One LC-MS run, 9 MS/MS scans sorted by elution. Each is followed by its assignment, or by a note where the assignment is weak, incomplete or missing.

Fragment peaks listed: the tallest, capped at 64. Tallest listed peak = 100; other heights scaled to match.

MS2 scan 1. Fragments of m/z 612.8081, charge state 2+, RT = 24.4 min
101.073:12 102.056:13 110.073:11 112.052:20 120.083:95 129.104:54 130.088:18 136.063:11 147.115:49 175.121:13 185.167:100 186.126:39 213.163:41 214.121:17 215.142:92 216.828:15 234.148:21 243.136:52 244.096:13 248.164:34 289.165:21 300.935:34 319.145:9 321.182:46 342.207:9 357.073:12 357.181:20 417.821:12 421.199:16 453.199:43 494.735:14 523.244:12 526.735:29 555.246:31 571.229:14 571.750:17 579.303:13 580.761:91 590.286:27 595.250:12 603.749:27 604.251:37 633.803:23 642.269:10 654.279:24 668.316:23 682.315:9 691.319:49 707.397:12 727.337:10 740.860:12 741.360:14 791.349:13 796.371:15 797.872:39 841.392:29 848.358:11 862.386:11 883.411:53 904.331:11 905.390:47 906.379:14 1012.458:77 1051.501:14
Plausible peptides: {"VIESQN[Ammonia-loss]GPQGGR": "tentative, 45%", "VIESQNGPQ[Ammonia-loss]GGR": "speculative, 20%"}
The fragments leave the site open.
Ions assigned, taking the likeliest candidate: 101.073 = imm(Q), 102.056 = imm(E), 175.121 = y1, 185.167 = a2, 213.163 = b2, 289.165 = y3, 342.207 = b3, 668.316 = y7, 796.371 = y8, 883.411 = y9, 1012.458 = y10

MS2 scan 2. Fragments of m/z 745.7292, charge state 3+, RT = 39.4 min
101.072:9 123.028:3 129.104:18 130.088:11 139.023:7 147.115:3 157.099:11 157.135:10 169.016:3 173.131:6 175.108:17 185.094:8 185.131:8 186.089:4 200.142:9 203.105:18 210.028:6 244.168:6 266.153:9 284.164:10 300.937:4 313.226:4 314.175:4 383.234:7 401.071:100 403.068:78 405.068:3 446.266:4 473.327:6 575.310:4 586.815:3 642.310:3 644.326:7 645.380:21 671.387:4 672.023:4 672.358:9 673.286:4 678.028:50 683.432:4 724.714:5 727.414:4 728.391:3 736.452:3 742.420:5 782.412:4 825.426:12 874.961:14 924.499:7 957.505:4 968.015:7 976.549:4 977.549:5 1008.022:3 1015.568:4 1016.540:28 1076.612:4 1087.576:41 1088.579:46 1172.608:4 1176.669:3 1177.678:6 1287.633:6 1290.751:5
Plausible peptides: {"TTPSVVSFKN[Deamidated]GENQVGDVAKR selected as M+1": "tentative, 45%"}
Ions assigned: 101.072 = imm(Q), 175.108 = a2, 185.094 = b2-H2O, 203.105 = b2, 266.153 = internal PSV-H2O, 284.164 = internal PSV, 383.234 = internal PSVV, 473.327 = y4, 586.815 = y11²⁺, 644.326 = y12²⁺, 645.380 = y6, 672.358 = b7, 678.028 = y19³⁺, 727.414 = y7-NH3, 825.426 = y15²⁺, 874.961 = y16²⁺, 924.499 = y17²⁺, 968.015 = y18²⁺, 1008.022 = y19-NH3²⁺, 1016.540 = y19²⁺, 1172.608 = y11, 1287.633 = y12

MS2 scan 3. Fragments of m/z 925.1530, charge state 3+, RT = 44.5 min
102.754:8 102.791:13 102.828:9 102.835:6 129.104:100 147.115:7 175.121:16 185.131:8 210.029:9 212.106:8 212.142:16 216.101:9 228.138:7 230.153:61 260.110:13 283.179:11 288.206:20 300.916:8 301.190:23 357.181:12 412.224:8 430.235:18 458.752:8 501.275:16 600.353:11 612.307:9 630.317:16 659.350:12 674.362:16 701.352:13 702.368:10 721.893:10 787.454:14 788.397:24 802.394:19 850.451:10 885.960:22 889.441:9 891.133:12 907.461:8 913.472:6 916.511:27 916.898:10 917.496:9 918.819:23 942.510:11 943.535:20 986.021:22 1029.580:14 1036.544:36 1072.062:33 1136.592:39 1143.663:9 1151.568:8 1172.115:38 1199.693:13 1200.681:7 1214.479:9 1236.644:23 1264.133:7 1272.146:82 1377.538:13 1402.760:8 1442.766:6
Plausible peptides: {"TKAEAEATSLAQENEGLIKEQNELR selected as M+1": "firm, 99%"}
Ions assigned: 175.121 = y1, 185.131 = internal LA, 212.142 = b2-H2O, 230.153 = b2, 283.179 = b3-H2O, 288.206 = y2, 301.190 = b3, 357.181 = internal NEL, 412.224 = b4-H2O, 430.235 = b4, 458.752 = y7²⁺, 501.275 = b5, 600.353 = y10²⁺, 612.307 = b6-H2O, 630.317 = b6, 659.350 = y5, 701.352 = b7, 721.893 = y12²⁺, 788.397 = y6, 802.394 = b8, 850.451 = y14²⁺, 885.960 = y15²⁺, 889.441 = b9, 891.133 = y24³⁺, 918.819 = precursor-H2O³⁺, 942.510 = y16²⁺, 986.021 = y17²⁺, 1029.580 = y8, 1036.544 = y18²⁺, 1072.062 = y19²⁺, 1136.592 = y20²⁺, 1172.115 = y21²⁺, 1199.693 = y10, 1236.644 = y22²⁺, 1272.146 = y23²⁺, 1442.766 = y12

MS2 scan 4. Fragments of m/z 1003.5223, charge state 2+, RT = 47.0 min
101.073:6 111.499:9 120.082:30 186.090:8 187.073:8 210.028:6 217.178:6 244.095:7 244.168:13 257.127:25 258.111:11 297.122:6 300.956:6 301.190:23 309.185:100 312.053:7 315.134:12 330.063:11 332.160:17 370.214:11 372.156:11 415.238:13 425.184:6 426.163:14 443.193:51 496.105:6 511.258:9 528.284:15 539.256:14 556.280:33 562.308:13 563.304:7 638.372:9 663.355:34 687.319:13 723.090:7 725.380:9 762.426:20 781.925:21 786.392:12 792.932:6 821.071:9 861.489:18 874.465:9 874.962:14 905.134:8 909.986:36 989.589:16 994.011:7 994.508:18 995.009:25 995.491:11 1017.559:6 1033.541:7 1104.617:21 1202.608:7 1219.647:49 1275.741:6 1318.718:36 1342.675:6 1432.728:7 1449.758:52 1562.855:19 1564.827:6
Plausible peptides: {"ADAGQIMVDDKVVTFNGPK selected as M+1": "firm, 99%"}
Ions assigned: 101.073 = imm(Q), 120.082 = imm(F), 186.090 = internal GQ, 187.073 = b2, 244.095 = internal DAG, 244.168 = y2, 257.127 = internal AGQ, 258.111 = b3, 297.122 = b4-H2O, 301.190 = y3, 315.134 = b4, 370.214 = internal AGQI, 372.156 = internal DAGQ, 415.238 = y4, 425.184 = b5-H2O, 426.163 = b5-NH3, 443.193 = b5, 528.284 = a6, 539.256 = b6-NH3, 556.280 = b6, 562.308 = y5, 663.355 = y6, 687.319 = b7, 725.380 = y13²⁺, 762.426 = y7, 781.925 = y14²⁺, 786.392 = b8, 861.489 = y8, 874.465 = y16²⁺, 874.962 = y16²⁺ isotope, 909.986 = y17²⁺, 989.589 = y9, 994.011 = precursor-H2O²⁺, 994.508 = precursor-NH3²⁺, 995.009 = precursor-NH3²⁺ isotope, 1104.617 = y10, 1202.608 = y11-NH3, 1219.647 = y11, 1318.718 = y12, 1342.675 = b13, 1432.728 = y13-NH3, 1449.758 = y13, 1562.855 = y14

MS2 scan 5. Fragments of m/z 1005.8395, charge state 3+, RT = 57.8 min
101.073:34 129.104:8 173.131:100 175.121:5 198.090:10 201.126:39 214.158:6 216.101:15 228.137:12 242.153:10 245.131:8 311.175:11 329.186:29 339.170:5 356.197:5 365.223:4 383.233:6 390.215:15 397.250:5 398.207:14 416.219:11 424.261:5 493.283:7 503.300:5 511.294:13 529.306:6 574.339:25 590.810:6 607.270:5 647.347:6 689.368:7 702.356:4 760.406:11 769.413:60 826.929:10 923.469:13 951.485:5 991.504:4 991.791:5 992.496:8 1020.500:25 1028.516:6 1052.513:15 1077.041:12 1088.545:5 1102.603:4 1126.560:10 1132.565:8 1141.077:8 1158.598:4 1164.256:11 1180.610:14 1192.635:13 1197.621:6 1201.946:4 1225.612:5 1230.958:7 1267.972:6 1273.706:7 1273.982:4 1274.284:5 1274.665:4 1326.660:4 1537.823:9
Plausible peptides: unknown

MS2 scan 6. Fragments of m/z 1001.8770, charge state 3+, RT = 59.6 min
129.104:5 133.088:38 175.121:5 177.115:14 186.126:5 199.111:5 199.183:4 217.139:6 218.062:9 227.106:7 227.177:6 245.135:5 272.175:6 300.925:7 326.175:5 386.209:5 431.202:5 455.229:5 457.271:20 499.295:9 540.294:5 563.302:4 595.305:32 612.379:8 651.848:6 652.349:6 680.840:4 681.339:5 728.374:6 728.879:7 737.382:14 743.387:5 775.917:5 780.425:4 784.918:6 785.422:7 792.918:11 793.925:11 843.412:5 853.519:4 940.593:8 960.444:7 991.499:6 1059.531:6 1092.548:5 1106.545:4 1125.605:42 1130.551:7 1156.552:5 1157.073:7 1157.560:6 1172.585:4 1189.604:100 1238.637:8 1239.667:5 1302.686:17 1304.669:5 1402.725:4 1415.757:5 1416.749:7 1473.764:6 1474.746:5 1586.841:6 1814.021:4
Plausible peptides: {"GKEAILTTEDSTVAGLLIPTNEELM[Oxidation]IAR selected as M+2": "good, 90%"}
Ions assigned: 175.121 = y1, 186.126 = b2, 199.111 = internal PT, 199.183 = internal IL-CO, 227.177 = internal IL, 245.135 = y4-NH3²⁺, 386.209 = b4, 499.295 = b5, 563.302 = y10-CH4SO²⁺, 595.305 = y10²⁺, 612.379 = b6, 651.848 = y11²⁺, 652.349 = y11²⁺ isotope, 728.374 = b15-H2O²⁺, 728.879 = b15-NH3²⁺, 737.382 = b15²⁺, 784.918 = b16-H2O²⁺, 785.422 = b16-NH3²⁺, 793.925 = b16²⁺, 991.499 = y8, 1092.548 = y9, 1125.605 = y10-CH4SO, 1172.585 = y10-NH3, 1189.604 = y10, 1239.667 = b24-H2O²⁺, 1302.686 = y11, 1416.749 = b14, 1473.764 = b15, 1586.841 = b16

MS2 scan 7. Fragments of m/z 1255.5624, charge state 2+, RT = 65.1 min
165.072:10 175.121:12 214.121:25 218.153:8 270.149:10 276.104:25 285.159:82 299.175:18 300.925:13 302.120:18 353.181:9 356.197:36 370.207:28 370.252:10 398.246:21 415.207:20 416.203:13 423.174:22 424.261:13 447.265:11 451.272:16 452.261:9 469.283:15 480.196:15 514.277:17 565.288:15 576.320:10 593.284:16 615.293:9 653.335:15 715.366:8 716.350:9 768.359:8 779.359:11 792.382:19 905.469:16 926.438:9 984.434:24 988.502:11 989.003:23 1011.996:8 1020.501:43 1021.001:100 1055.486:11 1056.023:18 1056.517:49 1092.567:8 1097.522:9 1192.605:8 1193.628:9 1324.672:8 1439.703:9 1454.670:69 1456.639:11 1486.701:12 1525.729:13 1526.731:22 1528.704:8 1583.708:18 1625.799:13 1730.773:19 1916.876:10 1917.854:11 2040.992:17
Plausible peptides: {"M[Oxidation]QFGLWFEPEMISEDSDLYR selected as M+1": "good, 90%"}
Ions assigned: 175.121 = y1, 276.104 = b2, 423.174 = b3, 451.272 = y3, 480.196 = b4, 565.288 = a5, 593.284 = b5, 653.335 = y5, 715.366 = b6-CH4SO, 768.359 = y6, 779.359 = b6, 926.438 = b7, 984.434 = y8, 1055.486 = b8, 1097.522 = y9, 1454.670 = y12, 1583.708 = y13, 1730.773 = y14, 1916.876 = y15

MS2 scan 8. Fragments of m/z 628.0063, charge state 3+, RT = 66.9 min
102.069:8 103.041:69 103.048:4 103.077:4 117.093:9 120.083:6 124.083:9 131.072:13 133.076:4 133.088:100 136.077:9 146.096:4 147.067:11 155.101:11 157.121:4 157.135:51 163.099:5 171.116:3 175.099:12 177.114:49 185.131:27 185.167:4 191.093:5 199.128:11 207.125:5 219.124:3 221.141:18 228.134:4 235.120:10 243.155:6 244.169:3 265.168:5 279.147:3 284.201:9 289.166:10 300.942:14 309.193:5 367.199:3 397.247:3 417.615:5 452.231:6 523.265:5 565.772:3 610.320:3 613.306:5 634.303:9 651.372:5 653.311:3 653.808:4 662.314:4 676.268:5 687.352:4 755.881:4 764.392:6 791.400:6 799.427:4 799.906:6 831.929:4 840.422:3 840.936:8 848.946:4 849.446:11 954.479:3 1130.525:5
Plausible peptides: {"AIVAGLNLPMLIEAYGGR with an aluminium ion in place of three protons (+23.958 Da) (unlocalised)": "tentative, 40%"}
Ions assigned: 136.077 = imm(Y), 157.135 = a2, 185.131 = b2, 284.201 = b3, 289.166 = y3, 452.231 = y4, 523.265 = y5, 565.772 = y10²⁺, 613.306 = y11-H2O²⁺, 676.268 = y6, 755.881 = y14-NH3²⁺, 764.392 = y14²⁺, 791.400 = y15-NH3²⁺, 799.906 = y15²⁺, 840.936 = y16-NH3²⁺, 849.446 = y16²⁺

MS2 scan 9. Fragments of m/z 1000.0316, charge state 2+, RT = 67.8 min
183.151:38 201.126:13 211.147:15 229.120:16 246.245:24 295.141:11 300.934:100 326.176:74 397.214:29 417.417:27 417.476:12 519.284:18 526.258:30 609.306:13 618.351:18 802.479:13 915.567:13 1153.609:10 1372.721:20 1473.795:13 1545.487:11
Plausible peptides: {"[Delta:H(2)C(2)]-ALDAETNDEVIALVEAATK": "good, 85%"}
Ions assigned: 183.151 = a2, 201.126 = internal LD-CO, 211.147 = b2, 229.120 = internal LD, 326.176 = b3, 397.214 = b4, 519.284 = y5, 526.258 = b5, 618.351 = y6, 802.479 = y8, 915.567 = y9, 1473.795 = y14

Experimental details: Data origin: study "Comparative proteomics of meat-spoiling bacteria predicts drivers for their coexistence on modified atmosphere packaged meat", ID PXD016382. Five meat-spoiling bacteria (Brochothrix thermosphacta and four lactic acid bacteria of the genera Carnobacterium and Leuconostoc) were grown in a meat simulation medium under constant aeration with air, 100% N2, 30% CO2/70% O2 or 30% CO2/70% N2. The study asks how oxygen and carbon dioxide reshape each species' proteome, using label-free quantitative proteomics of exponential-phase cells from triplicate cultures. Sample details: material: bacterial cells; medium: meat simulation medium; time: exponential growth phase. Peptides were generated by digestion with trypsin. How were the spectra acquired? On Q Exactive HF-X, using HCD.